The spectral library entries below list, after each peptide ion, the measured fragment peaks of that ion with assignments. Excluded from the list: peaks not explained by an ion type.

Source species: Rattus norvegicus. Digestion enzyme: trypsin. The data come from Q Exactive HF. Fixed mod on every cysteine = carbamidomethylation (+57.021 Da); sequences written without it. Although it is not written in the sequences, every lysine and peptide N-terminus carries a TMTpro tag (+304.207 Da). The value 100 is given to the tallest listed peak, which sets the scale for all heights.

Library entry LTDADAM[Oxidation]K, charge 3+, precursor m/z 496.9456
305.214	36	intact tag
418.298	27	b1+
451.320	100	y1+
501.335	7	b2-H2O+
519.346	13	b2+
534.357	41	y2-CH4SO+
598.355	21	y2+
605.392	7	y3-CH4SO+
616.362	8	b3-H2O+
634.373	74	b3+
705.410	18	b4+
802.425	6	b5-H2O+
820.437	64	b5+
891.474	9	b6+
Conf.: 99%

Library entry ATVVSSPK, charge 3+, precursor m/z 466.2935
305.214	8	intact tag
348.256	2	a1+
376.252	11	b1+
449.309	4	a2+
451.320	38	y1+
459.288	12	b2-H2O+
477.299	43	b2+
548.372	100	y2+
558.357	13	b3-H2O+
576.367	69	b3+
617.394	2	y3-H2O+
635.404	8	y3+
647.441	2	a4+
675.436	16	b4+
722.437	10	y4+
744.457	16	b5-H2O+
762.468	6	b5+
831.489	2	b6-H2O+
Conf.: 99%

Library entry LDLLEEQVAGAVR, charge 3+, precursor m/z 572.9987
175.119	19	y1+
240.098	10	internal EQ-H2O
241.082	9	internal EE-H2O
257.161	6	y2-NH3+
258.108	7	internal EQ
259.092	6	internal EE
305.214	7	intact tag
402.245	29	y4+
418.298	9	b1+
473.283	62	y5+
533.325	62	b2+
618.414	10	a3+
646.409	100	b3+
683.383	10	y7-NH3+
700.410	29	y7+
759.493	60	b4+
829.452	24	y8+
888.536	36	b5+
958.494	20	y9+
1017.579	12	b6+
Conf.: 99%

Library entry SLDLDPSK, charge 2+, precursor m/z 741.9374
305.214	8	intact tag
364.252	2	a1+
392.246	10	b1+
451.320	12	y1+
477.335	2	a2+
505.330	5	b2+
538.351	4	y2+
617.394	2	y3-H2O+
620.357	30	b3+
635.404	100	y3+
705.445	2	a4+
732.931	3	prec-H2O++
733.441	10	b4+
750.430	9	y4+
830.458	2	b5-H2O+
848.468	88	b5+
863.515	10	y5+
978.542	5	y6+
1032.553	3	b7+
1091.629	3	y7+
1482.865	82	prec+
Conf.: 99%